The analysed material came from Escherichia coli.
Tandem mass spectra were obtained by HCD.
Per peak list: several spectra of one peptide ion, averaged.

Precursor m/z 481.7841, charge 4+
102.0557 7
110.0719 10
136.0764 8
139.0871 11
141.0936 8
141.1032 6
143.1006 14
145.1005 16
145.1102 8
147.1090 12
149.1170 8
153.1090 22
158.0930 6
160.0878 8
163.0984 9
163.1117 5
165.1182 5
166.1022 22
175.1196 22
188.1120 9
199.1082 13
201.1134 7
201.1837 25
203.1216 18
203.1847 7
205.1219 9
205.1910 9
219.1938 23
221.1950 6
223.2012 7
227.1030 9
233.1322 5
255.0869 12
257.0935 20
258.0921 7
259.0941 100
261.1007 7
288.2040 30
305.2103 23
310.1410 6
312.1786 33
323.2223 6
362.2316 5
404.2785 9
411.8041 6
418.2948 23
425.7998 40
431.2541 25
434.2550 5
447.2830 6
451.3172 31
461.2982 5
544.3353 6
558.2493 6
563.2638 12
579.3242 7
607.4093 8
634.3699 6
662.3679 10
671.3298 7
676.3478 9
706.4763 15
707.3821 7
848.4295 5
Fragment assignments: 102.0557 is imm E, 158.0930 is y1-NH3, 175.1196 is y1, 288.2040 is y2, 305.2103 is cleaved tag, 418.2948 is b1, 425.7998 is b2++, 563.2638 is y4, 676.3478 is y5, 848.4295 is y7
First choice: [+304.2054]-IK[+304.2054]PETALC[+57.0215]DLR 99%
Mods: an iTRAQ 8-plex tag on the N-terminus, an iTRAQ 8-plex tag on K2 and carbamidomethylation on C8
Formula: C70[13C]14H146N22[15N]2O24S
Calculated monoisotopic mass: 1923.1073 Da
Intensity explained: 21%
Backbone bonds with an ion: 7 of 10
Protein's organism: Escherichia coli